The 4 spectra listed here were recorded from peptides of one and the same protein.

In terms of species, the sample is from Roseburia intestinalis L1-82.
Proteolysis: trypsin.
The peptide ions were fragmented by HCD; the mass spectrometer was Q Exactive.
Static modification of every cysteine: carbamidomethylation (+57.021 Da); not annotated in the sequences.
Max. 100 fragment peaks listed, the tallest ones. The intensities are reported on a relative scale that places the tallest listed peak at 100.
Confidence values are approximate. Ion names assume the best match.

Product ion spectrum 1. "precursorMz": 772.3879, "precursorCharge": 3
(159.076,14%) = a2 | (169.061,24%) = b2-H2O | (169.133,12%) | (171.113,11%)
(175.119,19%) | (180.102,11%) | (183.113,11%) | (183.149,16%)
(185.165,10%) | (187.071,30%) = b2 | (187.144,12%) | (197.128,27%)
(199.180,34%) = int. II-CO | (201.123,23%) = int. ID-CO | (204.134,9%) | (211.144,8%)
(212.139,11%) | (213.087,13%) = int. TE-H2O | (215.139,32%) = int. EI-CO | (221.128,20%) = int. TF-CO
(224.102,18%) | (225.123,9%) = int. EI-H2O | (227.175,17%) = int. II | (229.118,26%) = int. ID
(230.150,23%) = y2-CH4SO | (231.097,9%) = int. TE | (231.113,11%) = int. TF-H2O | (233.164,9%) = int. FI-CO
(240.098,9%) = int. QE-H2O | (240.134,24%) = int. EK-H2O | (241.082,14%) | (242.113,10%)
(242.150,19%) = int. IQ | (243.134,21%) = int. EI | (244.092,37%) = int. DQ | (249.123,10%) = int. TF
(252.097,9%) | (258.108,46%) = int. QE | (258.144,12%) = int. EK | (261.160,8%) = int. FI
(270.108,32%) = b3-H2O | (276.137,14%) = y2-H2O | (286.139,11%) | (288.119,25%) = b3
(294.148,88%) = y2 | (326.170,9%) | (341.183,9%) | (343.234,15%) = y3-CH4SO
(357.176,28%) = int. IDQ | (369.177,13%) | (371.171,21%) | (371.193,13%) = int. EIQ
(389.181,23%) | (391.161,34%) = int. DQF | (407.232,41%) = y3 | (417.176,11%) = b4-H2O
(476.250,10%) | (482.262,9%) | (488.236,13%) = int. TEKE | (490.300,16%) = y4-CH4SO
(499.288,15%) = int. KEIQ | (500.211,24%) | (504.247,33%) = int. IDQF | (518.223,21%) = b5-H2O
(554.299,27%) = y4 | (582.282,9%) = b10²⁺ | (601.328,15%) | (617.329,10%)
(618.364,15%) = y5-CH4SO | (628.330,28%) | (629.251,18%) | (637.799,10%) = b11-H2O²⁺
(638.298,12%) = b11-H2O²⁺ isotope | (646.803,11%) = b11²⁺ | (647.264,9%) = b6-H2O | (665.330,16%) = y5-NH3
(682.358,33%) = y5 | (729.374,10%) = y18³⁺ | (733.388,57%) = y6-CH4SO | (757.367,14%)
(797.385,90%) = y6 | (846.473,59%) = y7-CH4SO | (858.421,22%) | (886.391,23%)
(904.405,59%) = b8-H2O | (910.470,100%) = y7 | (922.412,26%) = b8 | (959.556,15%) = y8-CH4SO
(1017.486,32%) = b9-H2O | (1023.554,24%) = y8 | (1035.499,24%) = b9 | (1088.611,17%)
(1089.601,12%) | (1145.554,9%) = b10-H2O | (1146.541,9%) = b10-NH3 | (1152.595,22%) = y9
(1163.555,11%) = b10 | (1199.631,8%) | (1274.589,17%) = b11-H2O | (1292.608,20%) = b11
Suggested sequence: EGTFTEKEIQEIIDQFIM(ox)K (near certain)

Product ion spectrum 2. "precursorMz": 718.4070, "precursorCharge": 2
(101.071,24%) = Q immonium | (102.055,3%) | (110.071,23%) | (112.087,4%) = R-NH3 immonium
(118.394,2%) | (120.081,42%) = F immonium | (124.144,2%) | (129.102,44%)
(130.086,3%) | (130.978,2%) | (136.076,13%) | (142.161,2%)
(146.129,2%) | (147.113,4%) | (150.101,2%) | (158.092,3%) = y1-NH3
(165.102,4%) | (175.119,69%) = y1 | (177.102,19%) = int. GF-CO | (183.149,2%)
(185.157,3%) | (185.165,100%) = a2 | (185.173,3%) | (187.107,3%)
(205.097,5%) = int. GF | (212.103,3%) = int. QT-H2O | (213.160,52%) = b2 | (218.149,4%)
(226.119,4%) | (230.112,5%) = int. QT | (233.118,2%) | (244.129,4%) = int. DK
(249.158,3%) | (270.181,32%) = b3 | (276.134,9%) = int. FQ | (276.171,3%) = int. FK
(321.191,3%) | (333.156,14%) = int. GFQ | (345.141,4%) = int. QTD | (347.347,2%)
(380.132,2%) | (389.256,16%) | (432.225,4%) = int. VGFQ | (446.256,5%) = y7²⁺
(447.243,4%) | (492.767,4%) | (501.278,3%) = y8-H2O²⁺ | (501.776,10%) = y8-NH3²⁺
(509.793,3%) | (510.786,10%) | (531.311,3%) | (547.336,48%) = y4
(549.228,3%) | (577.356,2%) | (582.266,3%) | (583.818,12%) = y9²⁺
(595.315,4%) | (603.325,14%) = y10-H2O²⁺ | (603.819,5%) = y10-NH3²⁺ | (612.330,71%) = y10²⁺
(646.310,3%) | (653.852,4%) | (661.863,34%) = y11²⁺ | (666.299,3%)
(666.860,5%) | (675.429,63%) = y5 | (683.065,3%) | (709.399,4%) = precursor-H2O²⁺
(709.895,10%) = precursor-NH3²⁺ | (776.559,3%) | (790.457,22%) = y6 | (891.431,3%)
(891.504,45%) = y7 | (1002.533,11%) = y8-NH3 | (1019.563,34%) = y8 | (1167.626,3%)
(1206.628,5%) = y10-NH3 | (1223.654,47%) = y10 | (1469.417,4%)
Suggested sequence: IVGFQTDKPFKR (near certain)

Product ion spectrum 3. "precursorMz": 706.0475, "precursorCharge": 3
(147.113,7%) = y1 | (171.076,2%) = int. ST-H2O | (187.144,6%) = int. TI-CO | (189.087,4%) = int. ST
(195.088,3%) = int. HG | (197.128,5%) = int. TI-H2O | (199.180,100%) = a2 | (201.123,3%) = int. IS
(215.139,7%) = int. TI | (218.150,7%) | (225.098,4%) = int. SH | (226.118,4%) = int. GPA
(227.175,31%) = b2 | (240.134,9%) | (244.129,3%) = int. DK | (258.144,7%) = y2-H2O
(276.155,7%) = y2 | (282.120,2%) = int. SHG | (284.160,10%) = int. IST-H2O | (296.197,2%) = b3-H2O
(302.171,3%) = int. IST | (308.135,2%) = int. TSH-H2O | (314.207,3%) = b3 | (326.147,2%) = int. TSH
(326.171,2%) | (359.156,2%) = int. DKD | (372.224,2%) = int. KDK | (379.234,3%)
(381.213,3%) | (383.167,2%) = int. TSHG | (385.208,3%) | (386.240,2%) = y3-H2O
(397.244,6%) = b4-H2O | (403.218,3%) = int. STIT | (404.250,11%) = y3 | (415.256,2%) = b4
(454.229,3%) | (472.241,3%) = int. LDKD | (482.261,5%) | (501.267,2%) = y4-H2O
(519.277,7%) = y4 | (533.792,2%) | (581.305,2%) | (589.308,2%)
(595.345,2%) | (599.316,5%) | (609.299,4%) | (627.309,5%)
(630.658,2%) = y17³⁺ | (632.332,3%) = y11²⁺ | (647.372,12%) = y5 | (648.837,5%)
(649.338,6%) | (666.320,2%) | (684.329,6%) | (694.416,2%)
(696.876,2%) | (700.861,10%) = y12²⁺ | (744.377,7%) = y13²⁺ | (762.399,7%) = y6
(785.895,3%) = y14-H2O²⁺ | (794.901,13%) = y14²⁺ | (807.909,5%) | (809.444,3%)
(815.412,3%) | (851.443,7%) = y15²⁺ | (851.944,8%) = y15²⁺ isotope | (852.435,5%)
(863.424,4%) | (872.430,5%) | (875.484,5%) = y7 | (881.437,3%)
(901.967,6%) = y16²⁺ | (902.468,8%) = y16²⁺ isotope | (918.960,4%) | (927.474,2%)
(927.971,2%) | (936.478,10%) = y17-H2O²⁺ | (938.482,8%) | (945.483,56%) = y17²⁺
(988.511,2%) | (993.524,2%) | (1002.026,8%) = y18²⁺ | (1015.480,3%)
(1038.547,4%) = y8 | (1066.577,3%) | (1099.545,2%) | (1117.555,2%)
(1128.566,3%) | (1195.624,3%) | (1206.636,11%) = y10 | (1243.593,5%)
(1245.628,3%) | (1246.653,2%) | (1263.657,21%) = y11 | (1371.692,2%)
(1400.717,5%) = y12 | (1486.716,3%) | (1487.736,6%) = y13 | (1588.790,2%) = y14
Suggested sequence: IISTITSHGPAYLDKDKEK (near certain)

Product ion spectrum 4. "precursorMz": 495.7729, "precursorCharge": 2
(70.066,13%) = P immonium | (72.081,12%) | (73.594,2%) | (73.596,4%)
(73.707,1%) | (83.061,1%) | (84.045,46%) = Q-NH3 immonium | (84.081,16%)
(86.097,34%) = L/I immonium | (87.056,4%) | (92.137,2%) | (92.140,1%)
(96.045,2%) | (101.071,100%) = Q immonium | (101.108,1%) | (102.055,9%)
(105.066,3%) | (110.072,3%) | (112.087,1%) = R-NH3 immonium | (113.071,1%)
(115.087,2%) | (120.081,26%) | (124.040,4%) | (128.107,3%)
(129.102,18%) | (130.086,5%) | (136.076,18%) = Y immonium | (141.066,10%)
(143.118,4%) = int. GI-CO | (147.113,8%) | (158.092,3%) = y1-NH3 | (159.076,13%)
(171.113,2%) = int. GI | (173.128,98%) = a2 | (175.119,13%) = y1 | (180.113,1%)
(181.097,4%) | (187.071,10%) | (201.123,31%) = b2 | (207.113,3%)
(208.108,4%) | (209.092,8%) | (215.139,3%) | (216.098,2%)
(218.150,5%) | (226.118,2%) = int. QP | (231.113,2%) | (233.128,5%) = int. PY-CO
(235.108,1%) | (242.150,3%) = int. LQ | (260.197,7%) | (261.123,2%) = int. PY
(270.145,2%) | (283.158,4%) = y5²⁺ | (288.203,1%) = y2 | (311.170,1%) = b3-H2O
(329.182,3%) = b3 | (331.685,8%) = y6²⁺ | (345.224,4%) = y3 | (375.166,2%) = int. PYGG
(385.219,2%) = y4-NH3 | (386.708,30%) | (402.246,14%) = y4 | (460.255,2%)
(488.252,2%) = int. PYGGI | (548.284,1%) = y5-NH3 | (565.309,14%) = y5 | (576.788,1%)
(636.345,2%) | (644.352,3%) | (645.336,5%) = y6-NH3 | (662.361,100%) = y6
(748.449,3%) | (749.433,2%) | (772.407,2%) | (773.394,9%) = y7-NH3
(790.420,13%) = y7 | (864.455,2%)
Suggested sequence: SLQPYGGIR (near certain)

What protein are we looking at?
Formate acetyltransferase (pflB, C7G8N9).

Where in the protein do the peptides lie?
IISTITSHGPAYLDKDKEK (92-110), IVGFQTDKPFKR (111-122), SLQPYGGIR (123-131), EGTFTEKEIQEIIDQFIMK (303-321).

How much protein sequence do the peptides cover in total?
The coverage comes to 59 of 763 residues, or 8%.